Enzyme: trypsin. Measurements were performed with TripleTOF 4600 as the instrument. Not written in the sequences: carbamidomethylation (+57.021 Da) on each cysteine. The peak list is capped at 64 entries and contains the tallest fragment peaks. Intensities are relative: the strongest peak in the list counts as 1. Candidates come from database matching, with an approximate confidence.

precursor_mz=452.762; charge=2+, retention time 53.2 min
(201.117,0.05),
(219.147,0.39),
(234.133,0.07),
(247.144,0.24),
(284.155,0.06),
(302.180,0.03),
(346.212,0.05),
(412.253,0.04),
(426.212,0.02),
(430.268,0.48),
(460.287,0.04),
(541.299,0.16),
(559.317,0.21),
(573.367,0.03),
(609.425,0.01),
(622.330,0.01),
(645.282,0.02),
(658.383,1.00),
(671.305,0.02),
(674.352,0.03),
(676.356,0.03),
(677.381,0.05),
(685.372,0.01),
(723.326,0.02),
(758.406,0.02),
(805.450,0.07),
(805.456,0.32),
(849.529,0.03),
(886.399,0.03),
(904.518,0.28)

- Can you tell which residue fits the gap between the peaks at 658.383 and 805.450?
  The interval measures 147.067 and matches phenylalanine (F), residue mass 147.068.

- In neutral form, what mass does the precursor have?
  Take the m/z, subtract 1.00728, multiply what remains by 2, and you get 903.509 Da.

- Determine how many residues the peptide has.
  Its length is 8 residues.

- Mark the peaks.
  - y4, 430.268
- y5 +E, 559.317
- y6 +V, 658.383
- y7 +F, 805.450
- b2 +VF, 247.144
- b3 +V, 346.212
- b7, 758.406
- y4-H2O, 412.253
- y5-H2O, 541.299
- a2, 219.147
- precursor, 904.518

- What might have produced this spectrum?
  VFVEPVSK
Estimated probability: 0.99
Other candidates: n/a